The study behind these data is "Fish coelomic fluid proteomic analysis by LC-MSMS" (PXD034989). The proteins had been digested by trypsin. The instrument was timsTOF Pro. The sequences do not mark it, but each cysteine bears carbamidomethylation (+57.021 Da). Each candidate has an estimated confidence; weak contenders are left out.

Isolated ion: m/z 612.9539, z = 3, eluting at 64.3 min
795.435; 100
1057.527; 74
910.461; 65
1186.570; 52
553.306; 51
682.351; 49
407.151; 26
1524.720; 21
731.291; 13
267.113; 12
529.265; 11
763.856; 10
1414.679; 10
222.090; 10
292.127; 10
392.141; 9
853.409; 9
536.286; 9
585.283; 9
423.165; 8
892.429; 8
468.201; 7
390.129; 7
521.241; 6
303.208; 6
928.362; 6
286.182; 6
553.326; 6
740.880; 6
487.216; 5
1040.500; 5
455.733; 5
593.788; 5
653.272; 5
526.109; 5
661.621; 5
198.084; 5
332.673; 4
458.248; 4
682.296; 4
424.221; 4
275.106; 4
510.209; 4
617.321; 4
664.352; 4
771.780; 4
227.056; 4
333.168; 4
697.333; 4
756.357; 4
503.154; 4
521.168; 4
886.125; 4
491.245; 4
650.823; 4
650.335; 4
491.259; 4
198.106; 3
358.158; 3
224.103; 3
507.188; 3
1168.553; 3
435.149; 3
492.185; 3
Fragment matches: y2 (303.208); y4 (553.306); y5 (682.351); y6 (795.435); y7 (910.461); y7(2+) (455.733); y8 (1057.527); y8(2+) (529.265); y9 (1186.570); y9(2+) (593.788); y10(2+) (650.335); y11 (1414.679); y13(2+) (853.409); b3 (423.165); y2-NH3 (286.182); y4-NH3 (536.286); y5-H2O(2+) (332.673); y5-NH3(2+) (333.168); y8-NH3 (1040.500); y9-H2O (1168.553); y9-NH3(2+) (585.283); y12-H2O (1524.720); b4-NH3 (521.168); a2 (267.113); YQ internal (292.127); DIE internal (358.158); EFD internal (392.141); YQD internal (407.151)
Candidates, best first:
  MYQDIEFDLESYKR (99%)
Modifications: none
Elemental formula: C82H121N19O27S
Explained intensity: 76%
Precursor neutral mass: 1835.840 Da
Residues whose order the peaks leave open: Y2-Q3, S11-Y12, K13-R14